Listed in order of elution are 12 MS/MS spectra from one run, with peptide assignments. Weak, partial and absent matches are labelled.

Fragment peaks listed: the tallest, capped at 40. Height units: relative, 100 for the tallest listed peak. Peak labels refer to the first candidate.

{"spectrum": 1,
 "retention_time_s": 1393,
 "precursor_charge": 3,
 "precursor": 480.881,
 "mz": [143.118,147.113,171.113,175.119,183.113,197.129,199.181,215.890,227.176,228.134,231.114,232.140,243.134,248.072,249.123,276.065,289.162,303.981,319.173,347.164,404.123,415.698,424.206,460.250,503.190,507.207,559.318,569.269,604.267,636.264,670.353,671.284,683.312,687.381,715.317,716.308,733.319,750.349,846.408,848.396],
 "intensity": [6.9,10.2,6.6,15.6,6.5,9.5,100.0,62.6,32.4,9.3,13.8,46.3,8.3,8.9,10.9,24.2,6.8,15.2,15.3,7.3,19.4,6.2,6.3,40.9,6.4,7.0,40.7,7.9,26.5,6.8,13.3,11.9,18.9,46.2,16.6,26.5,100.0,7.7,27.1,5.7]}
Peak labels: 143.118: a2; 171.113: b2; 175.119: y1; 228.134: b3; 232.140: y2; 347.164: y3; 507.207: y8(2+); 671.284: y12(2+)
Shortlist:
  VAGAEHWDNNDGR [probable]
Source protein: Protein phosphatase 1 regulatory subunit (PPP1R3D, A0AAA9T330)
Organism: Bos taurus
Measured neutral mass: 1439.621 Da
Order not fixed by the main ion series: A4-E5, H6-N10
Probably mixed in: DC[Carbamidomethyl]QVIDGR (2+), giving 276.065: b2; 404.123: b3; 460.250: y4; 503.190: b4; 559.318: y5; 687.381: y6

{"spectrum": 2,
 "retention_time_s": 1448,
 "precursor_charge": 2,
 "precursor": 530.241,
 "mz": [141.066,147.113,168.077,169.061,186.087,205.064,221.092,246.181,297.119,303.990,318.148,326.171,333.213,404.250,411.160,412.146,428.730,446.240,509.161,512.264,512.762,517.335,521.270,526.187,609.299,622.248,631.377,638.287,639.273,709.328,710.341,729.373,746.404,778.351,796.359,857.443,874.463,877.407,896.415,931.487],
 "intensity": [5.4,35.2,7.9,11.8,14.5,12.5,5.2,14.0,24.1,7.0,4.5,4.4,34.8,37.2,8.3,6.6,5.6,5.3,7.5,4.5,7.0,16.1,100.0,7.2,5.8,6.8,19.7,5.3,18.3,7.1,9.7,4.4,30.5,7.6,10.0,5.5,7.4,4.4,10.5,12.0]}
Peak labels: 221.092: b2; 446.240: y4; 609.299: y5; 710.341: y6; 896.415: y8
Shortlist:
  YGETYAEAR [probable]
Source protein: Synaptotagmin-12 (SYT12, E1BEH9)
Organism: Bos taurus
Measured neutral mass: 1058.467 Da
Order not fixed by the main ion series: A6-R9
Probably mixed in: QGQDNLASVK (2+), giving 147.113: y1; 186.087: b2; 246.181: y2; 333.213: y3; 404.250: y4; 517.335: y5; 631.377: y6; 746.404: y7; 874.463: y8; 931.487: y9

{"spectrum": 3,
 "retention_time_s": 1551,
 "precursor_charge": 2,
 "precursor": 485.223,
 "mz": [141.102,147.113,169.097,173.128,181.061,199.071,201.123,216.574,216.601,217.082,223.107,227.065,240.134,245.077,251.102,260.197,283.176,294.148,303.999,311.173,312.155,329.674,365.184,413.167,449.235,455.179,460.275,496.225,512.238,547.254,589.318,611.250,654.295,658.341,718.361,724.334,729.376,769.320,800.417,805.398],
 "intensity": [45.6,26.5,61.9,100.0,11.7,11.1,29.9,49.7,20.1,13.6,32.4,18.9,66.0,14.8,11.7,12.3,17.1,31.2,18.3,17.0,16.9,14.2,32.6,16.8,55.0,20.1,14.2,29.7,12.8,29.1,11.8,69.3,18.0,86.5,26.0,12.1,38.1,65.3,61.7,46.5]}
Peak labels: 147.113: y1; 173.128: a2; 201.123: b2; 654.295: y6; 769.320: y7
Shortlist:
  TVDGSTMMK [probable]
Source protein: Paralemmin-1 (PALM, F1N3Q4)
Organism: Bos taurus
Measured neutral mass: 968.431 Da
Order not fixed by the main ion series: T1-V2, G4-M8
Probably mixed in: EDIDMAM[Oxidation]K (2+), giving 245.077: b2; 294.148: y2; 365.184: y3; 496.225: y4; 611.250: y5; 724.334: y6

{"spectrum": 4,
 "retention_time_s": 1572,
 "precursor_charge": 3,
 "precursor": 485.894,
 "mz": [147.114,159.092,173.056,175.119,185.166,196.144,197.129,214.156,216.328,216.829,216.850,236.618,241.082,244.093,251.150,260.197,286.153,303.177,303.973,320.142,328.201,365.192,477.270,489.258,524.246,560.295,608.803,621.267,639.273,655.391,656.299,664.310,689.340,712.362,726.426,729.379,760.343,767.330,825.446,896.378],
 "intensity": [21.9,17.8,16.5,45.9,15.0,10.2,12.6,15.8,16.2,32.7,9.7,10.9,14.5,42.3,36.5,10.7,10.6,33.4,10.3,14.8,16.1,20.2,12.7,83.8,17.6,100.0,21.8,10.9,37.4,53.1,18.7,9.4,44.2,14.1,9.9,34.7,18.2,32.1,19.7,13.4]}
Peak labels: 159.092: immonium W; 175.119: y1; 236.618: y3-17(2+); 244.093: int DQ; 251.150: b2; 286.153: y2-17; 303.177: y2; 320.142: b6(2+); 489.258: y3; 524.246: b5; 560.295: y4; 621.267: b6-18; 639.273: b6; 689.340: y5; 767.330: b7; 896.378: b8
Shortlist:
  LHGSEDQEAWQR [confident]
Source protein: Cytosol aminopeptidase (LAP3, P00727)
Organism: Bos taurus
Measured neutral mass: 1454.660 Da
Order not fixed by the main ion series: L1-H2, G3-E5

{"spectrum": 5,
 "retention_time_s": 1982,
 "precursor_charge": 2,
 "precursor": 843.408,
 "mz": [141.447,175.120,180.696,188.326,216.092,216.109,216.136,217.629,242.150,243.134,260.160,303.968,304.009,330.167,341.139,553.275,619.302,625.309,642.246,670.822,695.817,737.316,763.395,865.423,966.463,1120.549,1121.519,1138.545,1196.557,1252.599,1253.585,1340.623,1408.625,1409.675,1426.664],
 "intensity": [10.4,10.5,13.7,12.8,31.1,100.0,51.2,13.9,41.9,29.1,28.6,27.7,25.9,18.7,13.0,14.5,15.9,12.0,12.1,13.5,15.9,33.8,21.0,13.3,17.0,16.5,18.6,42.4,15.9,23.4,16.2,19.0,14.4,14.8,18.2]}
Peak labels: 242.150: y2-18; 243.134: y2-17; 260.160: y2; 330.167: y3-17; 553.275: b5; 619.302: y7; 865.423: b9; 966.463: b10; 1120.549: b12-18; 1121.519: b12-17; 1138.545: b12; 1252.599: b14; 1408.625: b16-18; 1426.664: b16
Shortlist:
  SLSHQGPTGTTAGGSSQL [probable]
Source protein: Syntaphilin (SNPH, A0A3Q1MH92)
Organism: Bos taurus
Measured neutral mass: 1684.801 Da
Order not fixed by the main ion series: S1-Q5, G6-G9, Q17-L18

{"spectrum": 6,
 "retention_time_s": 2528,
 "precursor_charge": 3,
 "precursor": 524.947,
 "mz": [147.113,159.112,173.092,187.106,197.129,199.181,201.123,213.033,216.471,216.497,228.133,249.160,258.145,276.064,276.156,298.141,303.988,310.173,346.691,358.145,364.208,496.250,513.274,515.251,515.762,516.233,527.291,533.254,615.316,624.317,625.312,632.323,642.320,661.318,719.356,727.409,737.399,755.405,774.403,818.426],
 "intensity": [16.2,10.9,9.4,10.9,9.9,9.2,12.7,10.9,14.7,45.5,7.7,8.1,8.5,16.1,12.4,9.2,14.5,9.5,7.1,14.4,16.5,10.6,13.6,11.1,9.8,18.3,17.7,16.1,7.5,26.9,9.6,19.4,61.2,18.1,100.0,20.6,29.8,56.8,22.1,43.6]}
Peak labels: 147.113: y1; 159.112: int VS-28; 187.106: int VS; 228.133: int VQ; 258.145: y2-18; 276.156: y2; 496.250: b4-18; 513.274: int LRDQ; 515.251: y4-18; 516.233: y4-17; 533.254: y4; 624.317: b5-18; 632.323: y5; 642.320: b5; 719.356: y6; 727.409: a6; 737.399: b6-18; 755.405: b6; 818.426: y7
Shortlist:
  ELRDQIVSVQEEK [confident]
Source protein: Shootin-1 (SHTN1, A0A3Q1MCX8)
Organism: Bos taurus
Measured neutral mass: 1571.819 Da
Order not fixed by the main ion series: E1-Q5, Q10-E11

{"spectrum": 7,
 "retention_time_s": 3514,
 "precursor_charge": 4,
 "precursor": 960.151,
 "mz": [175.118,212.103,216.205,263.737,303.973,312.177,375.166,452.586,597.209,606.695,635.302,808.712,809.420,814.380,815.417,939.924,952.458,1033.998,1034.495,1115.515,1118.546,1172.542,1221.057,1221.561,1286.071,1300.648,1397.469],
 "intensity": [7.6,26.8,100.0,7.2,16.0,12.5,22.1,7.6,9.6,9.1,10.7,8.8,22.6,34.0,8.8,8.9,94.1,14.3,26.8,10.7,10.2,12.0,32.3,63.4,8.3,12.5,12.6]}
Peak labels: 175.118: y1; 212.103: int PN; 312.177: y2; 375.166: int PNY; 635.302: y17(3+); 809.420: y7; 814.380: y21(3+); 952.458: y17(2+); 1033.998: y18(2+); 1034.495: y18(2+) 13C; 1115.515: y19(2+); 1172.542: y20(2+); 1221.057: y21(2+); 1221.561: y21(2+) 13C; 1300.648: y11; 1397.469: b13
Shortlist:
  DGPM[Oxidation]C[Carbamidomethyl]M[Oxidation]MDNQGGAPNYYPNSFSAPEHQPSALEHR [unlikely]
  DGPM[Oxidation]C[Carbamidomethyl]MM[Oxidation]DNQGGAPNYYPNSFSAPEHQPSALEHR [unlikely]
  DGPMC[Carbamidomethyl]M[Oxidation]M[Oxidation]DNQGGAPNYYPNSFSAPEHQPSALEHR [unlikely]
Source protein: Catalase (CAT, P00432)
Organism: Bos taurus
Measured neutral mass: 3836.575 Da

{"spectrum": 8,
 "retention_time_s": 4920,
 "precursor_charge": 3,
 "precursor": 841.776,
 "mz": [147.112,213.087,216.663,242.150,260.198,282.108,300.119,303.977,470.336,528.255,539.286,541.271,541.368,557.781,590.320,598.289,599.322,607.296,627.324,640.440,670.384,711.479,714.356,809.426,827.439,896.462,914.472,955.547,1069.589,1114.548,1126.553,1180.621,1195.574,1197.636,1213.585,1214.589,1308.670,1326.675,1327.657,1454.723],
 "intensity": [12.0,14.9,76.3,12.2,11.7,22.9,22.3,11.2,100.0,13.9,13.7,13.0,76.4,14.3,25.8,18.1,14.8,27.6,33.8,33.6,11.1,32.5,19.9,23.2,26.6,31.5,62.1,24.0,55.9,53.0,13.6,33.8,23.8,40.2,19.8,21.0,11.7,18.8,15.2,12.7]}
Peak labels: 147.112: y1; 213.087: int PD; 242.150: int IQ; 260.198: y2; 282.108: int SPD-18; 300.119: int SPD; 470.336: y4; 528.255: b4; 541.368: y5; 590.320: y11-18(2+); 598.289: b11-18(2+); 599.322: y11(2+); 607.296: b11(2+); 627.324: b5; 640.440: y6; 711.479: y7; 714.356: b6; 809.426: b7-18; 827.439: b7; 896.462: b8-18; 914.472: b8; 955.547: y9; 1069.589: y10; 1126.553: b10; 1180.621: y22(2+); 1195.574: b11-18; 1197.636: y11; 1213.585: b11; 1214.589: b11 13C; 1308.670: b12-18; 1326.675: b12; 1454.723: b13
Shortlist:
  YVQHVSLSPDSIQNDEAVAPLLK [confident]
Source protein: BAI1 associated protein 3 (BAIAP3, A0AAA9TLY5)
Organism: Bos taurus
Measured neutral mass: 2522.306 Da
Order not fixed by the main ion series: V2-H4, P9-D10, D15-E16, P20-L21

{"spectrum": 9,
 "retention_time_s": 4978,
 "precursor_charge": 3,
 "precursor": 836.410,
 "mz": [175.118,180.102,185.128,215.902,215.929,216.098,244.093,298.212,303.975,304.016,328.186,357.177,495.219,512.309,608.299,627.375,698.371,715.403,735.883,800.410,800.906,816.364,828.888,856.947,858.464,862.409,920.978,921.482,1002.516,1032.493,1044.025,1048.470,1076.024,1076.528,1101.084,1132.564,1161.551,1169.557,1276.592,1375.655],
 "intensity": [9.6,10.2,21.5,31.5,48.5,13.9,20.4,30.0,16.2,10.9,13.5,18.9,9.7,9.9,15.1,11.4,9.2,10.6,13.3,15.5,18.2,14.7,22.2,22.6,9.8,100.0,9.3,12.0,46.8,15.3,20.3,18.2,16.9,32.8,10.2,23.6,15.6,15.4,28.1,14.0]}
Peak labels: 175.118: y1; 216.098: a2; 244.093: b2; 357.177: b3; 698.371: y6-17; 715.403: y6; 735.883: y12(2+); 800.410: y13(2+); 800.906: y13(2+) 13C; 856.947: y14(2+); 920.978: y15(2+); 921.482: y15(2+) 13C; 1002.516: y16(2+); 1044.025: y17-64(2+); 1076.024: y17(2+); 1076.528: y17(2+) 13C; 1132.564: y18(2+)
Shortlist:
  NELM[Oxidation]YQLEQDRDLQAVLQER [probable]
Source protein: ATP-dependent RNA helicase A (DHX9, Q28141)
Organism: Bos taurus
Measured neutral mass: 2506.208 Da
Order not fixed by the main ion series: N1-E2, Q9-Q14, A15-E19

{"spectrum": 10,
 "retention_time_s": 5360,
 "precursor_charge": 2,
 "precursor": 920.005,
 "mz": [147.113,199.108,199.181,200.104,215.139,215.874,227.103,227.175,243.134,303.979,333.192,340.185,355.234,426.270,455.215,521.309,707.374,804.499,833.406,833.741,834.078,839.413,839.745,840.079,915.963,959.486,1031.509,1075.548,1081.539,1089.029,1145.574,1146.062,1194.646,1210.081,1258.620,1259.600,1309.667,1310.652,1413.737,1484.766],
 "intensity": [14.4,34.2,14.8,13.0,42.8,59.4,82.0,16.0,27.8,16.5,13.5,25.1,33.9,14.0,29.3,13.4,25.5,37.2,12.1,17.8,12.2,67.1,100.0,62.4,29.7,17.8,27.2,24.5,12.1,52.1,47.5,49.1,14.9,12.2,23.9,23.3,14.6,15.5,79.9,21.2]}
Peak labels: 147.113: y1; 199.181: a2; 227.175: b2; 333.192: y2; 355.234: b3; 426.270: b4; 707.374: y12(2+); 1075.548: y9; 1413.737: y12; 1484.766: y13
Shortlist:
  LLQAPLQGELSEQVWK [probable]
Source protein: Scavenger receptor class A member 5 (SCARA5, A5PJQ2)
Organism: Bos taurus
Measured neutral mass: 1837.995 Da
Order not fixed by the main ion series: P5-Q7, G8-V14

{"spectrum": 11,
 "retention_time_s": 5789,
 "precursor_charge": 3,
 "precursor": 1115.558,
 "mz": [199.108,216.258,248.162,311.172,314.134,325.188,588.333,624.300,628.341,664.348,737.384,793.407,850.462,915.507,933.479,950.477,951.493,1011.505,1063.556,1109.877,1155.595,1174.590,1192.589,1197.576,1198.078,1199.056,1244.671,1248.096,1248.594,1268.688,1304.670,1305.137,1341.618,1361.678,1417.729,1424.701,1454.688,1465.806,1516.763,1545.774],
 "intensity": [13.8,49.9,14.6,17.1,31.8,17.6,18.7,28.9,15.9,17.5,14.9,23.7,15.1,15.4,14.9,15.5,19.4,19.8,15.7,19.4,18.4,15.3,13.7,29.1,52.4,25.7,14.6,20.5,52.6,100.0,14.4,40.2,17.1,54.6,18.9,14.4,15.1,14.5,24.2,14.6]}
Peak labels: 199.108: b2; 311.172: int PNV; 314.134: b3; 588.333: y5; 624.300: b6; 737.384: b7; 850.462: b8; 915.507: y8; 1011.505: y18-18(2+); 1109.877: precursor-17(3+); 1197.576: y21(2+); 1198.078: y21(2+) 13C; 1244.671: y11; 1248.096: y22(2+); 1248.594: y22(2+) 13C; 1545.774: y14
Shortlist:
  TPDPNVLLTPQEEDHLEGDTEVDVIAEQLK [probable]
Source protein: Dmx like 2 (DMXL2, F1MWB8)
Organism: Bos taurus
Measured neutral mass: 3343.652 Da
Order not fixed by the main ion series: T1-P2, P4-V6, P10-L16, E17-D19, T20-V22, D23-I25, A26-K30

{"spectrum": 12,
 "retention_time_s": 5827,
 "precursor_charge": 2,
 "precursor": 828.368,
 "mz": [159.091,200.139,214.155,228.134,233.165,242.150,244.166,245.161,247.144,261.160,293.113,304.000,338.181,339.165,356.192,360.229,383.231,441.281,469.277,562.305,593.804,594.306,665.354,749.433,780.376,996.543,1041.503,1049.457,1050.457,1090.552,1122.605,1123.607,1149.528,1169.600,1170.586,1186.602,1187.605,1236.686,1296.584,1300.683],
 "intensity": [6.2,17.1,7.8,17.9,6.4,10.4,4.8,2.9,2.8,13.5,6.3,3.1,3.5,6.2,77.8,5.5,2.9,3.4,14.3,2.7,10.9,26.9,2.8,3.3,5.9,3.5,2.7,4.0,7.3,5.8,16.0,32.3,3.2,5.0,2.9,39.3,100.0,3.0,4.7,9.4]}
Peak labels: 159.091: immonium W; 293.113: y2-18
Shortlist:
  AC[Carbamidomethyl]ADTIDPTTLWEY [possible]
Measured neutral mass: 1654.721 Da

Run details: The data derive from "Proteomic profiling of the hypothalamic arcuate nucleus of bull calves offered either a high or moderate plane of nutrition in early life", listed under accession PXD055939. This one is from Bos taurus. Conditions of this sample: material: hypothalamic arcuate nucleus. Digestion of the proteins employed trypsin. Measured on Q Exactive HF (HCD).